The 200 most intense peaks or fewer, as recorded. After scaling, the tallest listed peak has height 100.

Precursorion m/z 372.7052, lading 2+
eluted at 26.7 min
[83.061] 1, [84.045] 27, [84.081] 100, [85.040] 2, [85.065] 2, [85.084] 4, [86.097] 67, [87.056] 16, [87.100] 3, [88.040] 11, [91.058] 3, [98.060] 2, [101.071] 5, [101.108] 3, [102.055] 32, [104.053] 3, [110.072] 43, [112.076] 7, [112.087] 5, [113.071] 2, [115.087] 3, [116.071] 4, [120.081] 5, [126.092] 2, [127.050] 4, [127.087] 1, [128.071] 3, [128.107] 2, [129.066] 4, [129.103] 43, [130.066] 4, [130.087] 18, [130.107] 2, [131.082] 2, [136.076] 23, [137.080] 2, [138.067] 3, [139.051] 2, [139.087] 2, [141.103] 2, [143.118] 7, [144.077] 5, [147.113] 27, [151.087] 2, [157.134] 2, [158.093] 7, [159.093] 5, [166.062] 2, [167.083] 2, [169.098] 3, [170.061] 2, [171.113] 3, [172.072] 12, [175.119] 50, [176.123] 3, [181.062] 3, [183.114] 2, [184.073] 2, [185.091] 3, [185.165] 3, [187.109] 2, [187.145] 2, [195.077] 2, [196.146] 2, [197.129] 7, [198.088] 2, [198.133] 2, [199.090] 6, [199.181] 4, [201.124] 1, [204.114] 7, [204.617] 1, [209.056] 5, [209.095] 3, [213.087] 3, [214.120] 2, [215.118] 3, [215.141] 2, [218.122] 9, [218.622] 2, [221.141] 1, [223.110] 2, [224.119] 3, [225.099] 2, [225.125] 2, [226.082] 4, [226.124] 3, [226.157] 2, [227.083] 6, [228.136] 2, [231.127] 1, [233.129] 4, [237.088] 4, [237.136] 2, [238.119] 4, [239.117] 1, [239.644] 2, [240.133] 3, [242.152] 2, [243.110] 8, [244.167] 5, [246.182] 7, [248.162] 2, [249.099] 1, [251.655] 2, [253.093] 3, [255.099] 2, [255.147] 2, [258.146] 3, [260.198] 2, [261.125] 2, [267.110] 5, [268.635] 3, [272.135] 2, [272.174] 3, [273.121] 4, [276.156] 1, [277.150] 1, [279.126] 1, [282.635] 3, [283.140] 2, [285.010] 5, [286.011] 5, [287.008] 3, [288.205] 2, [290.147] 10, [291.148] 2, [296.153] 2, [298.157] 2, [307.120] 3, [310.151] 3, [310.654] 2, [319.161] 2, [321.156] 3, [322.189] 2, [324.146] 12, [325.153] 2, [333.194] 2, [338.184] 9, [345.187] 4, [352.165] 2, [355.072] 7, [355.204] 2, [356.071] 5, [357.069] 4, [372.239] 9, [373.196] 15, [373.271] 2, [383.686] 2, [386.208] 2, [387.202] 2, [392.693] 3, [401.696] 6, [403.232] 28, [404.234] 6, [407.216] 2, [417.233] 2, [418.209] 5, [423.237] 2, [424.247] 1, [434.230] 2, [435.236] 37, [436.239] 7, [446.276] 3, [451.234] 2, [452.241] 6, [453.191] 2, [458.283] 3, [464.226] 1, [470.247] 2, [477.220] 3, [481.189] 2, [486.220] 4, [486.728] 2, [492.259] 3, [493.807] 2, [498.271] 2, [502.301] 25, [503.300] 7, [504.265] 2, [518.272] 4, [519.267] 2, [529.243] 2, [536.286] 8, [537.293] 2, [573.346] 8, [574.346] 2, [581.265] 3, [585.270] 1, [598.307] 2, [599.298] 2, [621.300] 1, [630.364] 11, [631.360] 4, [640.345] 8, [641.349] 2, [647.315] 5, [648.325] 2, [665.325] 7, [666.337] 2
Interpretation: NGAVIDR 0.99
Share of listed intensity explained: 25%
Precursor neutral mass: 743.396 Da
Order taken from the database: none
Peak annotations: 86.097 = imm. L/I, 175.119 = y1, 403.232 = y3, 502.301 = y4, 87.056 = a1, 172.072 = b2, 630.364 = y6, 88.040 = imm. D, 290.147 = y2, 243.110 = b3, 158.093 = y1-NH3, 503.300 = y4 M+1, 404.234 = y3 M+1, 112.087 = imm. R-NH3, 144.077 = a2, 273.121 = y2-NH3, 226.082 = b3-NH3, 176.123 = y1 M+1, 87.100 = imm. L/I M+1, 291.148 = y2 M+1, 386.208 = y3-NH3, 251.655 = y4++, 228.136 = internal-GAV, 225.099 = b3-H2O, 272.135 = y2-H2O
Further peaks fit a co-eluting peptide: KWHETPYR (3+, m/z 372.86): 338.184 = y2, 435.236 = y3, 452.241 = b3, 536.286 = y4, 665.325 = y5

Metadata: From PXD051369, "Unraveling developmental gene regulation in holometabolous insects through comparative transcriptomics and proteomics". organism=Bombyx mori. The sample: material: whole animal; time: pupa, day 3 post-pupation; stage: pupa. Digestion protease: trypsin. Spectra from Orbitrap Exploris 480, fragmentation method HCD.